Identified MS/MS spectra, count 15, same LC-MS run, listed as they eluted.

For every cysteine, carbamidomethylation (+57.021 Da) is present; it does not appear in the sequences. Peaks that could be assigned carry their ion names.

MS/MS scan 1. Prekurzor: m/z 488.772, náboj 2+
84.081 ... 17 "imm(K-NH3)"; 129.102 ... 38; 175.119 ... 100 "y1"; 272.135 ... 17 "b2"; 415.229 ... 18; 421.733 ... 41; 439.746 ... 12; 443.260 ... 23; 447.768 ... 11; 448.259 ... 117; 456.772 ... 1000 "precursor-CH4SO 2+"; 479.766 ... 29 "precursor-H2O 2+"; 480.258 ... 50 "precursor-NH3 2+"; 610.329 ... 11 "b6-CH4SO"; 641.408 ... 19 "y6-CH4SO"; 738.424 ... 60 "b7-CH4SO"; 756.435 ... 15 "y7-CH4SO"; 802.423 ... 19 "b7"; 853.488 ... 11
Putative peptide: RDAAM[Oxidation]LKR (confidence 90%)
Measured neutral mass: 975.529 Da
Order not fixed by the main ion series: R1-D2, A3-K7

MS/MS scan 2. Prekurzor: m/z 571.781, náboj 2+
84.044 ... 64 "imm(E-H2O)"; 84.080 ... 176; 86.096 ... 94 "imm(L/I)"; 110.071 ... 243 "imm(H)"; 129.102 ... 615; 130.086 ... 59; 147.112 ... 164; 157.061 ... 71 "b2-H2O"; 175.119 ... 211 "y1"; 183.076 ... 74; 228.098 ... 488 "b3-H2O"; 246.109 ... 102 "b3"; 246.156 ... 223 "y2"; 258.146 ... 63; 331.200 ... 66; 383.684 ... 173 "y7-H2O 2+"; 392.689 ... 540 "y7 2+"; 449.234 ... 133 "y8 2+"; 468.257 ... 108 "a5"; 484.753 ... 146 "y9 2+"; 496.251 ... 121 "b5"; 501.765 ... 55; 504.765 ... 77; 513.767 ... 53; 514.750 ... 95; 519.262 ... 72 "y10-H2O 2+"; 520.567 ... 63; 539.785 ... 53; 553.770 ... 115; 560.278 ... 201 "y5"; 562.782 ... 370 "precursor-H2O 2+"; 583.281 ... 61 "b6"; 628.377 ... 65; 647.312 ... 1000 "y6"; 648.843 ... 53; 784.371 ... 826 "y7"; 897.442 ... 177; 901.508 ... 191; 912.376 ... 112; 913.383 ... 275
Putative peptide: SSAIHSANEAR (confidence 99%)
Measured neutral mass: 1141.547 Da
Order not fixed by the main ion series: A7-E9

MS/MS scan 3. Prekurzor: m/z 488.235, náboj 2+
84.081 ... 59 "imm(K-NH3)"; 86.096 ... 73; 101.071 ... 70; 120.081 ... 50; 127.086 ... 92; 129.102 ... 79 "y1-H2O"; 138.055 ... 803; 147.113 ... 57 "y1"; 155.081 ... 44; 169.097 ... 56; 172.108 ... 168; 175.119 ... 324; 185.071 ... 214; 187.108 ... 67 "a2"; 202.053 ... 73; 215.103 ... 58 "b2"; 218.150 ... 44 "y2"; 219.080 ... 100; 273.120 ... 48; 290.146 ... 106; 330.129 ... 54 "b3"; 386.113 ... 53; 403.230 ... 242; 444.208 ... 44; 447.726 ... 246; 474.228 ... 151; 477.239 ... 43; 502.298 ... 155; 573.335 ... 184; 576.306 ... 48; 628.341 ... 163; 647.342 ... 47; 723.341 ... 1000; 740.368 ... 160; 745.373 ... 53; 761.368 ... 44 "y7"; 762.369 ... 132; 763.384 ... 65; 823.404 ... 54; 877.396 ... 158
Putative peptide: VDDAVEEAK (confidence 90%)
Measured neutral mass: 974.455 Da
Order not fixed by the main ion series: V1-D2, A4-E7

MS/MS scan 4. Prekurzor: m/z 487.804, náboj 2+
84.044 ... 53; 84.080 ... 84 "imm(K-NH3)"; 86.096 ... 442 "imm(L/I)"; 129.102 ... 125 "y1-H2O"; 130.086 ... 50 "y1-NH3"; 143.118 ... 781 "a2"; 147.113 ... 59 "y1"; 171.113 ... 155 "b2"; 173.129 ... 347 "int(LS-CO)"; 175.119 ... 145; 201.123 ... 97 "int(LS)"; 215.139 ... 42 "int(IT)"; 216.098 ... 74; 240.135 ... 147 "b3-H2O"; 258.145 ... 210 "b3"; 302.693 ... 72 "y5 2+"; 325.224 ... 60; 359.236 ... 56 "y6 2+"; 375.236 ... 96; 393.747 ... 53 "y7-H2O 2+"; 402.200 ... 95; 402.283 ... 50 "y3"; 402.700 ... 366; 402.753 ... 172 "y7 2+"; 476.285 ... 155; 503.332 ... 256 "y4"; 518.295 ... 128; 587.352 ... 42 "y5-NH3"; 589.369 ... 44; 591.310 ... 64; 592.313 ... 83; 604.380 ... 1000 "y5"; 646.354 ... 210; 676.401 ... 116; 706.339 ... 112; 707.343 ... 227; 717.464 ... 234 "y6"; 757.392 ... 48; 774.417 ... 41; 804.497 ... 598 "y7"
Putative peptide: GLSITTVRK (confidence 99%)
Measured neutral mass: 973.593 Da
Order not fixed by the main ion series: G1-L2, V7-R8

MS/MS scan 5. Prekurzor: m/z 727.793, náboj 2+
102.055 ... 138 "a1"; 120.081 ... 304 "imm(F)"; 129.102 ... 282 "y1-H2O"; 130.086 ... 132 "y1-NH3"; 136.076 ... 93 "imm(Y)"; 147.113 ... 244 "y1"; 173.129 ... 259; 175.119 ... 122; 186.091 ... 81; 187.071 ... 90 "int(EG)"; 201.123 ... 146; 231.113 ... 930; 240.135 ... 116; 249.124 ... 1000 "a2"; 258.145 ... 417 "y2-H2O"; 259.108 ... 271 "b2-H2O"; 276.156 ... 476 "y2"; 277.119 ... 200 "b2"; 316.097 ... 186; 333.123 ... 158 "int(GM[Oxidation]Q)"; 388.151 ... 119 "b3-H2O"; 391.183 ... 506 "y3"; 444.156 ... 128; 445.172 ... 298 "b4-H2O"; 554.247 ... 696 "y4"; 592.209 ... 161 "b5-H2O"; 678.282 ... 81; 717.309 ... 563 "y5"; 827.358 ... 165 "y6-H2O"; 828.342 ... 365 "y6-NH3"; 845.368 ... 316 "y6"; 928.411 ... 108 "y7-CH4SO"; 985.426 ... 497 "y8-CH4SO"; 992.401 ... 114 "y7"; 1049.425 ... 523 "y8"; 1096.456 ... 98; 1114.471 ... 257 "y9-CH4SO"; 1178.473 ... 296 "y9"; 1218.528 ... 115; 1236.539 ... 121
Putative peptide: EFEGM[Oxidation]QYYDEK (confidence 99%)
Measured neutral mass: 1453.571 Da
Order not fixed by the main ion series: E1-F2

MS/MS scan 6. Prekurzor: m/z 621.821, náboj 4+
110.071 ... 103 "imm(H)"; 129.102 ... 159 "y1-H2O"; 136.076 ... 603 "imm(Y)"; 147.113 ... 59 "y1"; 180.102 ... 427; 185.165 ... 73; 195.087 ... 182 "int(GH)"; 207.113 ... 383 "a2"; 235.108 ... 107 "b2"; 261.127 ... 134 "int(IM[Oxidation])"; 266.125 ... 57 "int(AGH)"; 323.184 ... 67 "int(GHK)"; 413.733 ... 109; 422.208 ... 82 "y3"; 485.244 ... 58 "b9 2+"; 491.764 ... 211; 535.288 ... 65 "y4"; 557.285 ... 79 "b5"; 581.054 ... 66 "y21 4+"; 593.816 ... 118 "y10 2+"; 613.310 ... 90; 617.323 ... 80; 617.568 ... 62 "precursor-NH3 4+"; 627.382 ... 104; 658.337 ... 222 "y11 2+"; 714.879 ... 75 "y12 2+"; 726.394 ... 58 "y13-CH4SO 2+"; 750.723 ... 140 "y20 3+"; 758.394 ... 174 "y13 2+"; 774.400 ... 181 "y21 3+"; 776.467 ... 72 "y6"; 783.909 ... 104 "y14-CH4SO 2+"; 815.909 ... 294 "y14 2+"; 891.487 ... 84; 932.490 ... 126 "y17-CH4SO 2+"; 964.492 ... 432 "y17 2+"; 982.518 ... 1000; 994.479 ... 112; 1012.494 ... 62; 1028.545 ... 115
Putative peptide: YAGHKPSIDSIESAHDKIIM[Oxidation]QK (confidence 99%)
Measured neutral mass: 2483.255 Da
Order not fixed by the main ion series: G3-K5, P6-I8, S13-D16, K17-I18, M20-Q21

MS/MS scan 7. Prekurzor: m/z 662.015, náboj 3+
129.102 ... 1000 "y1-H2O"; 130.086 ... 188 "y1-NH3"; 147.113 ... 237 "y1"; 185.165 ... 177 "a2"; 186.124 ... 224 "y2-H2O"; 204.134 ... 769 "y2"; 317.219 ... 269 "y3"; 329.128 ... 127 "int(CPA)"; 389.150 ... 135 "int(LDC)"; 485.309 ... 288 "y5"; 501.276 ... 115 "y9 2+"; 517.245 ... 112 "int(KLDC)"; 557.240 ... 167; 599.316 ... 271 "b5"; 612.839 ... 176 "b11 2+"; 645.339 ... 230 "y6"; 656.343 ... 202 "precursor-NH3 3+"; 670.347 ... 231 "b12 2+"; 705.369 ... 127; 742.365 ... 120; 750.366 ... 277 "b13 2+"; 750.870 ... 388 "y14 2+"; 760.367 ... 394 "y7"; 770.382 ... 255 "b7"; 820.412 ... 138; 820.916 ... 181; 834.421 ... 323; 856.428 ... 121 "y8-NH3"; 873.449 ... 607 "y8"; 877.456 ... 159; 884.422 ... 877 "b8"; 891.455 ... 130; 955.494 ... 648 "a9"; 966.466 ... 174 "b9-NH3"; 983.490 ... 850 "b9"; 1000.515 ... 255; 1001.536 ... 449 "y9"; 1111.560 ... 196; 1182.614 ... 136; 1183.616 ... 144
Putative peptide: VIRDDNGNVKLDCPAIGK (confidence 99%)
Measured neutral mass: 1983.023 Da
Order not fixed by the main ion series: V1-D4, N6-G7, P14-A15

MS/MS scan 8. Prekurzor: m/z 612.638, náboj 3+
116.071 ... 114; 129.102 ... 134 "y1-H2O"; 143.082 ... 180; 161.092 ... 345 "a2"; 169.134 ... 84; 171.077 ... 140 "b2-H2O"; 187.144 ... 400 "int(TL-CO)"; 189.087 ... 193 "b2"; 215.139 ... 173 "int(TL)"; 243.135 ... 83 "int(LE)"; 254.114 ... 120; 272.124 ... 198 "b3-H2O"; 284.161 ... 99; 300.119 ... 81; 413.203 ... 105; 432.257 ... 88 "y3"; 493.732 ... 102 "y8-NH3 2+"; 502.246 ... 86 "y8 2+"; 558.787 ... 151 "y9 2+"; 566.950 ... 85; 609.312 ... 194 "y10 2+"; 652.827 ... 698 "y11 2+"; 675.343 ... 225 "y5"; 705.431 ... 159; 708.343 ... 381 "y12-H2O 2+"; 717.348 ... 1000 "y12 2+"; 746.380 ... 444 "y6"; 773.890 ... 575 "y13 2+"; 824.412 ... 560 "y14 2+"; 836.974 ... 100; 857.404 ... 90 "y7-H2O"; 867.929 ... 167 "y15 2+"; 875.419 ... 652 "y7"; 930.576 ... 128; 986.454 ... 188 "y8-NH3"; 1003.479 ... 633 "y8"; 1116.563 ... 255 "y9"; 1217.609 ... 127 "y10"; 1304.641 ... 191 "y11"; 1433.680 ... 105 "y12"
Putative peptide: TSTLESTLQEANEREK (confidence 99%)
Measured neutral mass: 1834.892 Da
Order not fixed by the main ion series: N12-E13, R14-K16

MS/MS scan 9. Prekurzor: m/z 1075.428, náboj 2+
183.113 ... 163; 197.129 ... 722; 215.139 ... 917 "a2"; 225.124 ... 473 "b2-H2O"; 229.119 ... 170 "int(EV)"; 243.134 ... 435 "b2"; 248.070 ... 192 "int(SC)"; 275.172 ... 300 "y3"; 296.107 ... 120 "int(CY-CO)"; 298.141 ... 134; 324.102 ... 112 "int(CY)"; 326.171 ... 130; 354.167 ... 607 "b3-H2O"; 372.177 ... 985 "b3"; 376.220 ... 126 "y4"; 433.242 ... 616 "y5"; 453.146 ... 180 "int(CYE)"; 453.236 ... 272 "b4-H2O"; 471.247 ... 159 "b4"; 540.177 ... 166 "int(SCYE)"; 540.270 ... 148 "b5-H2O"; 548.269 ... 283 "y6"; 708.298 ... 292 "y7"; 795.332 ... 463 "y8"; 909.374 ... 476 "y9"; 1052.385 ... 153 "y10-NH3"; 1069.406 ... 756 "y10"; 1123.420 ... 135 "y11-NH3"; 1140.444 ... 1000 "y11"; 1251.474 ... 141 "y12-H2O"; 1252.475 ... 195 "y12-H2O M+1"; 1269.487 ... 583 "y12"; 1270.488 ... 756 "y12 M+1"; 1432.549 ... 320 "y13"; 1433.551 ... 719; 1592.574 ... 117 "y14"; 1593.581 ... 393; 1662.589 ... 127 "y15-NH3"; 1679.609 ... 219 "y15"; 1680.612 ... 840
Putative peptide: EIEVSCYEACNSCDGTGAK (confidence 99%)
Measured neutral mass: 2148.841 Da
Order not fixed by the main ion series: E1-I2, G17-K19

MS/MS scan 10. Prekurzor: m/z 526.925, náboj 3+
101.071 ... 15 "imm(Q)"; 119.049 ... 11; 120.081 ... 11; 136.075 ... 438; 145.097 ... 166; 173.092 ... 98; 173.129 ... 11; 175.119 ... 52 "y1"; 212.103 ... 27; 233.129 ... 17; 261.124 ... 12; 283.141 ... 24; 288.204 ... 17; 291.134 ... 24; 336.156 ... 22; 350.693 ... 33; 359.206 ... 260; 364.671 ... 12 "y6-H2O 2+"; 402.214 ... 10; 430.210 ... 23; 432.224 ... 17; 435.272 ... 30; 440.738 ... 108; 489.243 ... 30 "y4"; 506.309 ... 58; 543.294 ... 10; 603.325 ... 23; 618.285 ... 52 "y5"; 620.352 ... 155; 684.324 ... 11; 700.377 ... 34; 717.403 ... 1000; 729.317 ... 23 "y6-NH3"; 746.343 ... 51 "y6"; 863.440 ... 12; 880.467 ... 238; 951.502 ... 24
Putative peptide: TSTLESTLQEANER (confidence 90%)
Measured neutral mass: 1577.753 Da
Order not fixed by the main ion series: T1-L8, A11-E13
Apparently also in the isolation window: TAYPNAFIR, 2+, precursor 526.78. Ions: 173.092 -> b2, 288.204 -> y2, 336.156 -> b3, 435.272 -> y3, 506.309 -> y4, 620.352 -> y5, 717.403 -> y6, 880.467 -> y7, 951.502 -> y8

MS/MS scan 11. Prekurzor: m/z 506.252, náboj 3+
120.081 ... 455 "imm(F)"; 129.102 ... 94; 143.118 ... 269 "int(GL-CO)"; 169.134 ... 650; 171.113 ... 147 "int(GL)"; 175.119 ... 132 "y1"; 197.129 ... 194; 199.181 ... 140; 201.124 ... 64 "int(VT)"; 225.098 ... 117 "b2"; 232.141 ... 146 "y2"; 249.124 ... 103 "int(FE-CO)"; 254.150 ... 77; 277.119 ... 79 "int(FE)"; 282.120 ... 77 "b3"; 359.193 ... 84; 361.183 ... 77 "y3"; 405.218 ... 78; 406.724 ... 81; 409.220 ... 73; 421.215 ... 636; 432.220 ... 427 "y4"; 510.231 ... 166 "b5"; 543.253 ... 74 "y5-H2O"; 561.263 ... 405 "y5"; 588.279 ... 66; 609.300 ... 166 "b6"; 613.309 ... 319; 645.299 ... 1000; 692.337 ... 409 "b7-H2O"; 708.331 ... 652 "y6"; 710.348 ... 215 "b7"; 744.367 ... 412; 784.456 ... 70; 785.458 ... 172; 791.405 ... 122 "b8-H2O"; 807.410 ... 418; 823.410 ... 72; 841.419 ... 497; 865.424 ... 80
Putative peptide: SHGLDVTVFEAEGR (confidence 99%)
Measured neutral mass: 1515.734 Da
Order not fixed by the main ion series: S1-H2, L4-D5

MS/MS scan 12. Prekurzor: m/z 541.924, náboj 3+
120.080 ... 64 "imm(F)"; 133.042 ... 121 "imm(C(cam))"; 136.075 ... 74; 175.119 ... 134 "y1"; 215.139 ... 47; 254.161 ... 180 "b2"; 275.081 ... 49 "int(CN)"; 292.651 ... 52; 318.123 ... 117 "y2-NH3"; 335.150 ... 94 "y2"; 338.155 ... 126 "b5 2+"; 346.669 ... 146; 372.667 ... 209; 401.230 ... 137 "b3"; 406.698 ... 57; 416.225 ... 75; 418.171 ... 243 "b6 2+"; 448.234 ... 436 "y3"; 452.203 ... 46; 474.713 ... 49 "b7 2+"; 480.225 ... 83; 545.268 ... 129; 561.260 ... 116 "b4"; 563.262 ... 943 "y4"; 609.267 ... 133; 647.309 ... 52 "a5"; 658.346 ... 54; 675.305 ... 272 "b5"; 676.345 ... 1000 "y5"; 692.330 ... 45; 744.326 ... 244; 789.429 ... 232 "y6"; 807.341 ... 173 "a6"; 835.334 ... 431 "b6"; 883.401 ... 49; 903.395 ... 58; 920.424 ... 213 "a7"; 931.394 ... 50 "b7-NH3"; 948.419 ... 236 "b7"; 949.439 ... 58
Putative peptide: RPFCNCLIDICR (confidence 99%)
Measured neutral mass: 1622.750 Da
Order not fixed by the main ion series: R1-P2

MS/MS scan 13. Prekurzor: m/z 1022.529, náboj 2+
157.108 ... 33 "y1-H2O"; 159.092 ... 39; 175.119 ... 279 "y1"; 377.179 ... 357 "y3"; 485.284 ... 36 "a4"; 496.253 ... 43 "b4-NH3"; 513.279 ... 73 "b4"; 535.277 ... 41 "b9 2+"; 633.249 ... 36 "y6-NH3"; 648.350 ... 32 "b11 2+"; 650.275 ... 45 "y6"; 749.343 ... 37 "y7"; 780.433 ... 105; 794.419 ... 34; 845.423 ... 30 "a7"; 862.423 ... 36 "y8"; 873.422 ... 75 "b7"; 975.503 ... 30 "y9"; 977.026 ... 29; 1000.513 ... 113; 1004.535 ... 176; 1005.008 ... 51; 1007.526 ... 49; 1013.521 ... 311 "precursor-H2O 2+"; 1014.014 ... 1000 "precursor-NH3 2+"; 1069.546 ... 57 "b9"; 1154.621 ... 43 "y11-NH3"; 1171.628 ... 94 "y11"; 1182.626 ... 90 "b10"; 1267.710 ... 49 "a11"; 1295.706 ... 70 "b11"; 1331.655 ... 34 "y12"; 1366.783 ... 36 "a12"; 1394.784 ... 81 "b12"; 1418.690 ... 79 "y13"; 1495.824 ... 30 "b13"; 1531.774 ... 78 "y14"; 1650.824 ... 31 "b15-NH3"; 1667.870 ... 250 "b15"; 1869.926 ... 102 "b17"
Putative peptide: RLNEISCPVLIVTGDSDR (confidence 99%)
Measured neutral mass: 2043.043 Da
Order not fixed by the main ion series: R1-E4, P8-V9, G14-D15, S16-D17

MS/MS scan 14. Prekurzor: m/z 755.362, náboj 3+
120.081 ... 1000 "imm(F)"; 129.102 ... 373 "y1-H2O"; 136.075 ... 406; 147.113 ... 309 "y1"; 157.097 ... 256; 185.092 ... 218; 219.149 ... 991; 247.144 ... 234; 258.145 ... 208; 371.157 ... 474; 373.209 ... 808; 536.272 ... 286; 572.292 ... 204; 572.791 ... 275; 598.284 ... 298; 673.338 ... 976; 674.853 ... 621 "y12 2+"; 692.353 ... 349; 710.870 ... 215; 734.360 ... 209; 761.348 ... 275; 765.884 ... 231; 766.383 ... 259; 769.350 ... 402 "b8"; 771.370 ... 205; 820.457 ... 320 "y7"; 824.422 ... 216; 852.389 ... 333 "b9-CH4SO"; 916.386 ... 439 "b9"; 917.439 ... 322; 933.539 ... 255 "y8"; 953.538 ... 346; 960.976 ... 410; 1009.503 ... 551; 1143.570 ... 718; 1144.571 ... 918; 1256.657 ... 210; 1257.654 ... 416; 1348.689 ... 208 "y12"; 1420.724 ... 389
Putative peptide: KDNEGPAGM[Oxidation]PGNM[Oxidation]LNLFEAVK (confidence 90%)
Measured neutral mass: 2263.064 Da
Order not fixed by the main ion series: K1-G8, P10-M13, N15-V20

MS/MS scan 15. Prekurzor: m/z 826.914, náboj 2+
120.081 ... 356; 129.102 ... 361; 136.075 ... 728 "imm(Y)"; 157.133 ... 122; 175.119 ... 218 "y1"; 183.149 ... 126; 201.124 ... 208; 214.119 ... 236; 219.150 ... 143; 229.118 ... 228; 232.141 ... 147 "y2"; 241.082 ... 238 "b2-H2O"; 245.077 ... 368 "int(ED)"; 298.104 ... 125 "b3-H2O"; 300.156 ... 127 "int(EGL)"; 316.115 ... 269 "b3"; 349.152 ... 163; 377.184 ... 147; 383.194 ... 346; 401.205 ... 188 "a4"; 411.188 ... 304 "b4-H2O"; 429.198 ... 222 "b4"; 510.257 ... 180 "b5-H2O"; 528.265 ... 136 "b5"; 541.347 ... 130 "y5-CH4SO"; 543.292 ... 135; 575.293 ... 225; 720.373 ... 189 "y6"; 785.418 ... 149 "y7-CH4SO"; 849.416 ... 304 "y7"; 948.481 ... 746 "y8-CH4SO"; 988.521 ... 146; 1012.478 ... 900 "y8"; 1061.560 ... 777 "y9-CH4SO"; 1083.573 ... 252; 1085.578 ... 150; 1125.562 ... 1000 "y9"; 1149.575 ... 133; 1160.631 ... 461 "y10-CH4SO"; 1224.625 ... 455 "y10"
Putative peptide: EEGLVIYEDM[Oxidation]ILGR (confidence 99%)
Measured neutral mass: 1651.813 Da
Order not fixed by the main ion series: E1-G3, D9-L12

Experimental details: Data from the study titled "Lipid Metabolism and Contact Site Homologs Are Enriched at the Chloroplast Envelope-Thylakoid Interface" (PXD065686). Sample: Lathyrus oleraceus. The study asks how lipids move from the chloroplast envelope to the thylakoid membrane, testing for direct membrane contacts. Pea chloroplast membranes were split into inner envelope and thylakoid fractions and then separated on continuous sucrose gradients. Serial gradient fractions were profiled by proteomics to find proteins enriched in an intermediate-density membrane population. Sample conditions: material: chloroplast membrane fraction; extract: sucrose gradient membrane fraction, in-gel tryptic digest. Proteins were proteolysed with trypsin. The instrument was Orbitrap Eclipse.